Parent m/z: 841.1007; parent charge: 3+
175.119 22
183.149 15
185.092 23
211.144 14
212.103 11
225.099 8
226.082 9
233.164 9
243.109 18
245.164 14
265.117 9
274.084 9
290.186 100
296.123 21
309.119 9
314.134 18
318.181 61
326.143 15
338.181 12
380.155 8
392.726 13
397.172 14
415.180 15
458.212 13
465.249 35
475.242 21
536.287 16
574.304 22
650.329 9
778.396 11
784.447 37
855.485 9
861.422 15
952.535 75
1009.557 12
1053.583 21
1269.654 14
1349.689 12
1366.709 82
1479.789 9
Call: (+57.02)-IFFANQTYLPSETPAPLVHYR (medium)
Neutral mass: 2520.280 Da
Assigned peaks:
175.119 22 y1
183.149 15 internal-LP-CO
185.092 23 internal-PS
211.144 14 internal-LP
212.103 11 unassigned
225.099 8 unassigned
226.082 9 unassigned
233.164 9 unassigned
243.109 18 internal-NQ
245.164 14 unassigned
265.117 9 internal-TY
274.084 9 unassigned
290.186 100 a2
296.123 21 internal-PSE-H2O
309.119 9 unassigned
314.134 18 internal-PSE
318.181 61 b2
326.143 15 unassigned
338.181 12 y2
380.155 8 unassigned
392.726 13 y6^2
397.172 14 unassigned
415.180 15 internal-PSET
458.212 13 y3-NH3
465.249 35 b3
475.242 21 y3
536.287 16 b4
574.304 22 y4
650.329 9 b5
778.396 11 unassigned
784.447 37 y6
855.485 9 y7
861.422 15 b7-H2O
952.535 75 y8
1009.557 12 unassigned
1053.583 21 y9
1269.654 14 y11
1349.689 12 y12-NH3
1366.709 82 y12
1479.789 9 y13

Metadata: The sample was digested using trypsin. The fragments were produced by HCD.